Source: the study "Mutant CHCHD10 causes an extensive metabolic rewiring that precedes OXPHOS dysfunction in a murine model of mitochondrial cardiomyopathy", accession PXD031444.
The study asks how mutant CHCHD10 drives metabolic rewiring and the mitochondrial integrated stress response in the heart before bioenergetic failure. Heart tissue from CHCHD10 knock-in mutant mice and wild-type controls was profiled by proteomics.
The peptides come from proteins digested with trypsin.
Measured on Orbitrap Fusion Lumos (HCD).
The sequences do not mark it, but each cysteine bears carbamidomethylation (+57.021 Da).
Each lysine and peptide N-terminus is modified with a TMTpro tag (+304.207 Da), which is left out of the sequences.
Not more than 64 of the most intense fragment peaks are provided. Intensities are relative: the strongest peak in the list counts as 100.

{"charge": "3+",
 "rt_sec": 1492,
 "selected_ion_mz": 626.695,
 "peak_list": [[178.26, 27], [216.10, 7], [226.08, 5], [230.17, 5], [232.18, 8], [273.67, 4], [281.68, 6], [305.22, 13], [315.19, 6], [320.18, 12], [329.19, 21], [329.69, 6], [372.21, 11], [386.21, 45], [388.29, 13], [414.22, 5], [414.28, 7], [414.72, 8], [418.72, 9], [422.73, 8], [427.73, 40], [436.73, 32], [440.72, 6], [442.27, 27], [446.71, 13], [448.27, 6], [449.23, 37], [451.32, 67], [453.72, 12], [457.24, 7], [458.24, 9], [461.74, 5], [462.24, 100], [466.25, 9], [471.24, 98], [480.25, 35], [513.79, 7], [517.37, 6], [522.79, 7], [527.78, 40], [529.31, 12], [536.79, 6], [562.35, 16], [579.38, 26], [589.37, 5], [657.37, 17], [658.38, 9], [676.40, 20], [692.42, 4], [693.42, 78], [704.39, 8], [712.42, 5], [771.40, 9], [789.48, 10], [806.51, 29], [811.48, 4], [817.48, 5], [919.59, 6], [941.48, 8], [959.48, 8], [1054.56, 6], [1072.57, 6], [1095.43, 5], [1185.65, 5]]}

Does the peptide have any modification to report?
No, none to report.

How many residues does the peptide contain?
Number of residues: 11.

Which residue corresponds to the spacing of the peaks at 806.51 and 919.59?
The two peaks differ by 113.08; this matches leucine or isoleucine (L/I), residue mass 113.08.

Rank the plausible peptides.
- HSQNTSLINQK, probability 99%

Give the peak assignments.
216.10 is int. SQ, 281.68 is y2-NH3²⁺, 305.22 is tag ion, 320.18 is b3-H2O²⁺, 329.19 is b3²⁺, 386.21 is b4²⁺, 414.28 is a1, 427.73 is b5-H2O²⁺, 436.73 is b5²⁺, 442.27 is b1, 451.32 is y1, 471.24 is b6-H2O²⁺, 480.25 is b6²⁺, 527.78 is b7-H2O²⁺, 529.31 is b2, 536.79 is b7²⁺, 562.35 is y2-NH3, 579.38 is y2, 657.37 is b3, 676.40 is y3-NH3, 693.42 is y3, 771.40 is b4, 789.48 is y4-NH3, 806.51 is y4, 919.59 is y5, 941.48 is b6-H2O, 959.48 is b6, 1054.56 is b7-H2O, 1072.57 is b7, 1185.65 is b8

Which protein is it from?
Myosin-6 (Myh6, Q02566), residues 1719 to 1729 (shared; other genes: 1).

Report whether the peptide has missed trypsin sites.
None.

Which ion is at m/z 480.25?
The ion observed at m/z 480.25 is b6²⁺. It represents the first 6 residues (HSQNTS), charge 2+.

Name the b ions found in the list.
b1, b2, b3, b4, b5, b6, b7 and b8.